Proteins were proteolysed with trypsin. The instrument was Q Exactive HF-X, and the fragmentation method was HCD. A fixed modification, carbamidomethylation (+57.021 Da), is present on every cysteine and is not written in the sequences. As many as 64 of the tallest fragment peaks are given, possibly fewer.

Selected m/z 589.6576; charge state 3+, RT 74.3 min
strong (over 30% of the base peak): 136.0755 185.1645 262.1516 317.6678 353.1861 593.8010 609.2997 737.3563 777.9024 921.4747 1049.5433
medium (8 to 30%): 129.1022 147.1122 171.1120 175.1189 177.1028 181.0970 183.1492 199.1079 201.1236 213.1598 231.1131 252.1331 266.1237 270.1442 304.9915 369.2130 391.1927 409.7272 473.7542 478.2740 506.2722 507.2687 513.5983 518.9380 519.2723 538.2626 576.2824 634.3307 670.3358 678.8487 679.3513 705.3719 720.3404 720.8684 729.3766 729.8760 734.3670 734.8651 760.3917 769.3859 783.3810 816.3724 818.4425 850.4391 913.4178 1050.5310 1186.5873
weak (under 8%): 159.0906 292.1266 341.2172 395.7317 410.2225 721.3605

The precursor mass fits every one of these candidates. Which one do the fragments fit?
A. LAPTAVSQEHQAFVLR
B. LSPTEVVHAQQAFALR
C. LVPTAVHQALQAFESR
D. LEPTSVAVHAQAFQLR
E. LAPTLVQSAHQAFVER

C. The matched b and y ions number 1 for A, 2 for B, 15 for C, 1 for D and 1 for E.

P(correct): 99%
What each peak is:
175.1189,y1
262.1516,y2
391.1927,y3
538.2626,y4
609.2997,y5
737.3563,y6
850.4391,y7
921.4747,y8
1049.5433,y9
1186.5873,y10
593.8010,y10++
678.8487,y12++
729.3766,y13++
777.9024,y14++
518.9380,y14+++
213.1598,b2
634.3307,y11-H2O++
670.3358,y12-NH3++
720.8684,y13-NH3++
769.3859,y14-NH3++
818.4425,y15-H2O++
185.1645,a2
171.1120,AV internal
181.0970,PT-H2O internal
199.1079,PT internal
252.1331,PTA-H2O internal
266.1237,HQ internal
270.1442,PTA internal
369.2130,VPTA internal
506.2722,PTAVH internal
519.2723,y14+++ 13C
729.8760,y13++ 13C